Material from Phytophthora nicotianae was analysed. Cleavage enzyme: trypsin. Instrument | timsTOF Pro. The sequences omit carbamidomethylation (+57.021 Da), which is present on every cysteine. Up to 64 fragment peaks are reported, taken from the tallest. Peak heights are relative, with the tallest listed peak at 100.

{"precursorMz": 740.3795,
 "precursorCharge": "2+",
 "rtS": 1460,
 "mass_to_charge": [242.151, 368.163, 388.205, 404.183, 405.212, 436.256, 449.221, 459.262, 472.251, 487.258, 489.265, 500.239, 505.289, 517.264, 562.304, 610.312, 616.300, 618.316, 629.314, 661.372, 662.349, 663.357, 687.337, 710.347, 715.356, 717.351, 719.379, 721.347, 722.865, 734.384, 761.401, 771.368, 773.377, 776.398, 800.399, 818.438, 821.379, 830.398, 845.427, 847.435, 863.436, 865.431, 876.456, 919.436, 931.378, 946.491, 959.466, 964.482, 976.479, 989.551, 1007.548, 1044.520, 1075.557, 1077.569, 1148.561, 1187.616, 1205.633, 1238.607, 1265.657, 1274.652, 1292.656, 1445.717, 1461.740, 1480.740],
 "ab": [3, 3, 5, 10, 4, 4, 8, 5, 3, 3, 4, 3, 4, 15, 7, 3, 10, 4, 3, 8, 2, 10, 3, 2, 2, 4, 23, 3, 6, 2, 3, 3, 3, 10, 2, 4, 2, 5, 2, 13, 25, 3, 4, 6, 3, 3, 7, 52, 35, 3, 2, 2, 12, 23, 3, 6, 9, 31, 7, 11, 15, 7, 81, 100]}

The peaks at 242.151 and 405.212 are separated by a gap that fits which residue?
The gap equals 163.061 and corresponds to tyrosine (Y), which has a residue mass of 163.063.

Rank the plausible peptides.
{"QIYVEQGPEAFAK": 0.99}

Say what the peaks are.
242.15 b2; 405.21 b3; 436.26 y4; 487.26 b4-NH3; 616.30 b5-NH3; 662.35 y6; 719.38 y7; 800.40 b7-H2O; 830.40 y8-NH3; 847.44 y8; 959.47 y9-NH3; 976.48 y9; 1044.52 b9; 1075.56 y10; 1238.61 y11
Apparently also in the isolation window: TSSQITSDVIGNMK (2+, m/z 740.87): 449.22 y4; 517.26 b5; 562.30 y5; 618.32 b6; 661.37 y6; 776.40 y7; 863.44 y8; 919.44 b9; 964.48 y9; 1077.57 y10; 1205.63 y11; 1292.66 y12